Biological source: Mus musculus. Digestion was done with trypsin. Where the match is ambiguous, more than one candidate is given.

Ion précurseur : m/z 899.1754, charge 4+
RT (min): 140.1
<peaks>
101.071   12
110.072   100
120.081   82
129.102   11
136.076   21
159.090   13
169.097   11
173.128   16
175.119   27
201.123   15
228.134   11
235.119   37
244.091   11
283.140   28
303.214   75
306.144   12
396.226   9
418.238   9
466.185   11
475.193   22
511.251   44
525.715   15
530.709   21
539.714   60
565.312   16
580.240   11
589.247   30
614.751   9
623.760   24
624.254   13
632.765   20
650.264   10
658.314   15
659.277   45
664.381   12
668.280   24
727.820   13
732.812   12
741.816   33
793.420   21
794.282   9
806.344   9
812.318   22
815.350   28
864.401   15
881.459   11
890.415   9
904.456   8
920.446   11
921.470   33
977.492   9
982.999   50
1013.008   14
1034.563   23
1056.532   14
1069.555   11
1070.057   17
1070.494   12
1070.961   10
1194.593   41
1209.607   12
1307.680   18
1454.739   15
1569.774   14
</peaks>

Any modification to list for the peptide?
Yes (carbamidomethylation on C22).

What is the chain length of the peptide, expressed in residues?
Residue count: 30.

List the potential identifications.
  HPDEAFDHEVSAFFPANLDFLC[Carbamidomethyl]LQEVFDKR (confidence 0.99)

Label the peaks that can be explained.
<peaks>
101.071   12 imm Q
110.072   100 imm H
120.081   82 imm F
129.102   11 none
136.076   21 none
159.090   13 none
169.097   11 int(PA)
173.128   16 none
175.119   27 y1
201.123   15 none
228.134   11 int(NL)
235.119   37 b2
244.091   11 none
283.140   28 int(PAN)
303.214   75 y2
306.144   12 int(SAF)
396.226   9 int(PANL)
418.238   9 y3
466.185   11 b8-H2O++
475.193   22 b8++
511.251   44 int(PANLD)
525.715   15 none
530.709   21 b9-H2O++
539.714   60 b9++
565.312   16 y4
580.240   11 b10-H2O++
589.247   30 b10++
614.751   9 none
623.760   24 b11-H2O++
624.254   13 none
632.765   20 b11++
650.264   10 none
658.314   15 int(PANLDF)
659.277   45 b12-H2O++
664.381   12 y5
668.280   24 b12++
727.820   13 none
732.812   12 b13-H2O++
741.816   33 b13++
793.420   21 y6
794.282   9 none
806.344   9 b14-H2O++
812.318   22 b7
815.350   28 b14++
864.401   15 none
881.459   11 none
890.415   9 none
904.456   8 y7-NH3
920.446   11 none
921.470   33 y7
977.492   9 none
982.999   50 y16++
1013.008   14 none
1034.563   23 y8
1056.532   14 y17++
1069.555   11 none
1070.057   17 none
1070.494   12 none
1070.961   10 none
1194.593   41 y9
1209.607   12 none
1307.680   18 y10
1454.739   15 y11
1569.774   14 y12
</peaks>

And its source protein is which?
Sphingomyelin phosphodiesterase 3 (Smpd3, Q9JJY3), residues 338 to 367.

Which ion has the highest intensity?
mz=110.072; ion=imm H; description=the immonium ion of histidine